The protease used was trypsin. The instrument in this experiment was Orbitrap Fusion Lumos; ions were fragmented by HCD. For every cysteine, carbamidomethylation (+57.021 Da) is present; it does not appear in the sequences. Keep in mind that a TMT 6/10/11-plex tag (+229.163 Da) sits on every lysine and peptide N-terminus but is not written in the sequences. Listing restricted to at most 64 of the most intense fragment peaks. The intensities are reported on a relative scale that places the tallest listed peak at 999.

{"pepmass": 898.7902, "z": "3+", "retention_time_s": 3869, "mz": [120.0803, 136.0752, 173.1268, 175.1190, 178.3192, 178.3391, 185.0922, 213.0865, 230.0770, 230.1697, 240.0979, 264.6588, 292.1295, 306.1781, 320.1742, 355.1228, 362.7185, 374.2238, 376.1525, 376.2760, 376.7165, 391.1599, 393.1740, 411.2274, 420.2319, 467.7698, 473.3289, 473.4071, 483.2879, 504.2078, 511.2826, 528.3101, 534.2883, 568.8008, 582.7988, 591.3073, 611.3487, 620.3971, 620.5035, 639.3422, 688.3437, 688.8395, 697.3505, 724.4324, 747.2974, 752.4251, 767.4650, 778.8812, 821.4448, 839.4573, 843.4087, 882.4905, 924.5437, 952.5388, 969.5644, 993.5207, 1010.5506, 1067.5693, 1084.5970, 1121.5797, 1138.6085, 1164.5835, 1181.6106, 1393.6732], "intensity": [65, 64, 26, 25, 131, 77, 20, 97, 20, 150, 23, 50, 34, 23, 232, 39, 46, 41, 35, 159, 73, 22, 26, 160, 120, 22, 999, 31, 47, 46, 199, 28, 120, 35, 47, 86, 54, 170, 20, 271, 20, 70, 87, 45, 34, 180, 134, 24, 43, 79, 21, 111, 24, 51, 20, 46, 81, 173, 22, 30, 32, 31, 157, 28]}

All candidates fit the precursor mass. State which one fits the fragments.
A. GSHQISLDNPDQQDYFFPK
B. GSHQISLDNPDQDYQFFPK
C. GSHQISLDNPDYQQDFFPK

C. Totals of matched b and y ions: 19 for A, 19 for B and 22 for C.

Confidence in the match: almost certain
Peak labels: 120.0803 (F immonium), 136.0752 (Y immonium), 185.0922 (internal PD-CO), 213.0865 (internal PD), 230.0770 (internal DN), 230.1697 (tag ion), 292.1295 (internal YQ), 320.1742 (b4++), 374.2238 (b2), 376.1525 (internal PDY), 376.2760 (y1), 376.7165 (b5++), 391.1599 (internal QDF), 411.2274 (b6-H2O++), 420.2319 (b6++), 467.7698 (b7-H2O++), 473.3289 (y2), 483.2879 (a3), 504.2078 (internal PDYQ), 511.2826 (b3), 534.2883 (b8++), 582.7988 (b9-NH3++), 591.3073 (b9++), 611.3487 (a4), 620.3971 (y3), 639.3422 (b4), 688.3437 (b11-H2O++), 688.8395 (b11-NH3++), 697.3505 (b11++), 724.4324 (a5), 747.2974 (internal PDYQQD), 752.4251 (b5), 767.4650 (y4), 778.8812 (b12++), 821.4448 (b6-H2O), 839.4573 (b6), 882.4905 (y5), 924.5437 (a7), 952.5388 (b7), 993.5207 (y6-NH3), 1010.5506 (y6), 1067.5693 (b8), 1121.5797 (y7-NH3), 1138.6085 (y7), 1164.5835 (b9-NH3), 1181.6106 (b9)